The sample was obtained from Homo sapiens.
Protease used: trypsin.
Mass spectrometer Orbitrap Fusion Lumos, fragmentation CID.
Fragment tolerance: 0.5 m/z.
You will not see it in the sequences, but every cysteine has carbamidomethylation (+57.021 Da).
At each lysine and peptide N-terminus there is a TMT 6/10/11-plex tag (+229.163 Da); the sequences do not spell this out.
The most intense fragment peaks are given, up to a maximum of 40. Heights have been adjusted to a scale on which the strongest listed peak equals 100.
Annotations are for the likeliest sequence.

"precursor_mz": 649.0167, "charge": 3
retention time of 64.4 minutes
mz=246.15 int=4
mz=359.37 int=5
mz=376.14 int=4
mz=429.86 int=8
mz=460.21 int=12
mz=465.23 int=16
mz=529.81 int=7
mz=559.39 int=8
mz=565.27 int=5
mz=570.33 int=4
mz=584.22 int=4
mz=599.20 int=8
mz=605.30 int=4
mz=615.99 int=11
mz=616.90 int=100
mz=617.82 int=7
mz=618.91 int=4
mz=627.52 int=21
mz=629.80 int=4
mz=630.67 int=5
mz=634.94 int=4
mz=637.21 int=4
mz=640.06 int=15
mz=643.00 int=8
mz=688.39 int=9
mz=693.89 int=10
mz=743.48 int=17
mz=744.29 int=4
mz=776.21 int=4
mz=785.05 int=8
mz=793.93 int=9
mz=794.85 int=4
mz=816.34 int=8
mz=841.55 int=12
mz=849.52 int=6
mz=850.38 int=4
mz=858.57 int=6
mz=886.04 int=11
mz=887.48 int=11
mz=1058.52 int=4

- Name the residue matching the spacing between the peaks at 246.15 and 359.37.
  Subtraction gives 113.22, which matches the residue mass of leucine or isoleucine (L/I) (113.08).

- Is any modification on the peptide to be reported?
  No modification to report.

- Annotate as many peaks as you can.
  246.15 [y2 +AR], 359.37 [y3 +I], 460.21 [y4 +T], 559.39 [y5 +V], 816.34 [y7 +QE], 887.48 [y8 +A], 570.33 [b3 +VIQ], 858.57 [b5 +CQ], 465.23 [b6++ +A], 1058.52 [b7 +E], 529.81 [b7++], 565.27 [b8++ +A], 693.89 [b10++ +QE], 793.93 [b12++ +VT], 886.04 [b14++ +IA], 785.05 [b12-H2O++], 688.39 [y6 or y12++], 743.48 [b11++ or y13-H2O++], 841.55 [b13-H2O++ or b5-NH3]

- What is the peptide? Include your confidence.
  - VIQCQAEAQEVTIAR [99%]